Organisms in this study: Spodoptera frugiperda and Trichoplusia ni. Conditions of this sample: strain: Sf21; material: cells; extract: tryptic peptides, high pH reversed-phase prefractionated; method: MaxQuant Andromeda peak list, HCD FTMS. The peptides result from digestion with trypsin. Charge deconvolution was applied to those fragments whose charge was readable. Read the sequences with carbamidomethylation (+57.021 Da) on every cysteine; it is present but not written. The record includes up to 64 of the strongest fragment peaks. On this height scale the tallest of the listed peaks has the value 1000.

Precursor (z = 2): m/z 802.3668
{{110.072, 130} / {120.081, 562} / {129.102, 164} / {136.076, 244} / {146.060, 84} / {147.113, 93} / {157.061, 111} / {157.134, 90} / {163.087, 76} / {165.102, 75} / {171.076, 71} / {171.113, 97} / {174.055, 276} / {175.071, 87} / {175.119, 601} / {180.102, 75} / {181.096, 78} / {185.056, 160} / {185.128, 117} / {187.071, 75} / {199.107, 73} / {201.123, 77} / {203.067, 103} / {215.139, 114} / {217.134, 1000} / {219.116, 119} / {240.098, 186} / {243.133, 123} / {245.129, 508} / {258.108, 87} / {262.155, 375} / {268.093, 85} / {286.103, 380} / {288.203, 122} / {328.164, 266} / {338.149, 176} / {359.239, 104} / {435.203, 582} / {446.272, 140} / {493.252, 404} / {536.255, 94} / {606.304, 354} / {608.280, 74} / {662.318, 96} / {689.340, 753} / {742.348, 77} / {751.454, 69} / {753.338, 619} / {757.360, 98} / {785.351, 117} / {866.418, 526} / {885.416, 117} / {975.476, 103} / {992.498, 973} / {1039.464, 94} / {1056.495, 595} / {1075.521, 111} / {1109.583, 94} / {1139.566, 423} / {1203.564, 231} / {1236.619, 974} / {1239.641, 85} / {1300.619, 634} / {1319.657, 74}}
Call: DSTPFW[Trp->Kynurenin]IM[Oxidation]CSALR
Conf.: 90%
Mods: oxidation to kynurenine on W6 and oxidation on M8
Intensity explained: 58%
Bond coverage: 11 of 12
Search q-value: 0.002
Protein: NEDD8-activating enzyme E1 regulatory subunit (LOC118281876, A0A2H1WS32)
Organism: Spodoptera frugiperda
Order not shown by the fragments: D1-S2
Ion assignments: 120.081 immonium F; 175.071 a2; 175.119 y1; 185.056 b2-H2O; 203.067 b2; 286.103 b3-H2O; 288.203 y2; 359.239 y3; 435.203 internal-PFW[Trp->Kynurenin]; 446.272 y4; 606.304 y5; 689.340 y6-CH4SO; 753.338 y6; 866.418 y7; 992.498 y8-CH4SO; 1039.464 y8-NH3; 1056.495 y8; 1139.566 y9-CH4SO; 1203.564 y9; 1236.619 y10-CH4SO; 1300.619 y10